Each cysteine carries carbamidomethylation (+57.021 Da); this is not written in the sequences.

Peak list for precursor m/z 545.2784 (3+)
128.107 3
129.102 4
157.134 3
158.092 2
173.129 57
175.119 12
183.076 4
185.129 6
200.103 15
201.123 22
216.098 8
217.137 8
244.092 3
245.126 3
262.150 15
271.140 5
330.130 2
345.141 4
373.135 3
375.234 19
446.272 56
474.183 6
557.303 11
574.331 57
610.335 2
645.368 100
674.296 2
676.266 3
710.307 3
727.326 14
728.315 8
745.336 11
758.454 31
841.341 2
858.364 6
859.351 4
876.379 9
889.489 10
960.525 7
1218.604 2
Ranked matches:
1. TVTNEEAMIAQALSR (99%)
Mods: none
Chemical formula: C67H116N20O25S
Calculated monoisotopic mass: 1632.8141 Da
Share of listed intensity explained: 94%
Bonds covered: 11 of 14
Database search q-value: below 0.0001
Protein's organism: Nitrososphaera viennensis
Order not shown by the fragments: T1-V2, T3-N4
Assigned peaks: 157.134 int IA-CO, 158.092 y1-NH3, 173.129 a2, 175.119 y1, 185.129 int IA, 200.103 int AQ, 201.123 b2, 216.098 int TN, 244.092 int NE, 245.126 y2-NH3, 262.150 y2, 271.140 int AQA, 330.130 int EEA, 345.141 int TNE, 373.135 int NEE, 375.234 y3, 446.272 y4, 474.183 int TNEE, 557.303 y5-NH3, 574.331 y5, 645.368 y6, 674.296 b6, 727.326 b7-H2O, 728.315 b7-NH3, 745.336 b7, 758.454 y7, 858.364 b8-H2O, 859.351 b8-NH3, 876.379 b8, 889.489 y8, 960.525 y9, 1218.604 y11

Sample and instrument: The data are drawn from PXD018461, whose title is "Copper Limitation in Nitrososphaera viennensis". The sample derives from Nitrososphaera viennensis EN76. Sample details: strain: EN76; material: cells; treatment: copper limitation (TETA chelator); time: 13 days; extract: TRIzol protein extract. Proteolysis: trypsin. Data acquired on Q Exactive Plus. Note that fragments of known charge are reported as if singly charged.